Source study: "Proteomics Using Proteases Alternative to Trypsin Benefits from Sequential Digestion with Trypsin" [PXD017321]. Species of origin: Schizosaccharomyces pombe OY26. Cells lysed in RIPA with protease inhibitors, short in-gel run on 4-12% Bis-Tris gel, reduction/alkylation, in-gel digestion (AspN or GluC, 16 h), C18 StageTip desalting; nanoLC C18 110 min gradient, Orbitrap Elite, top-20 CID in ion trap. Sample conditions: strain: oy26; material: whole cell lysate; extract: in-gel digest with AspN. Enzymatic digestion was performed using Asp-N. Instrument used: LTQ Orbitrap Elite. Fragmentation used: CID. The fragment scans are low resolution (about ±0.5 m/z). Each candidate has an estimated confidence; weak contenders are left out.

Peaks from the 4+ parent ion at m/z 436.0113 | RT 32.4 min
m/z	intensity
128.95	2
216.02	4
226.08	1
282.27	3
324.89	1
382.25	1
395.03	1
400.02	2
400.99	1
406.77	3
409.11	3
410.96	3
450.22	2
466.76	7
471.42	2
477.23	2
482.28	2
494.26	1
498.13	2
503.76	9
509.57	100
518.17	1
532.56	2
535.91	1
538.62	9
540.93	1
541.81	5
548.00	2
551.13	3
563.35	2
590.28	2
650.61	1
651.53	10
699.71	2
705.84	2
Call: TNPKNAQKPAKLFRK
ID confidence: near certain
Alternative assignments: none in contention
Modified residues: none
Monoisotopic mass: 1740.0159 Da
Precursor mass error: +0.1 ppm
Cleavages seen: 3 of 14
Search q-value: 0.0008
Taxon: Schizosaccharomyces pombe
Neutral mass: 1740.016 Da
Peptide ends: one end was not made by the enzyme
Identified fragments: b2 = 216.02, y4++ = 282.27, y3 = 450.22, y13-NH3+++ = 503.76, y13+++ = 509.57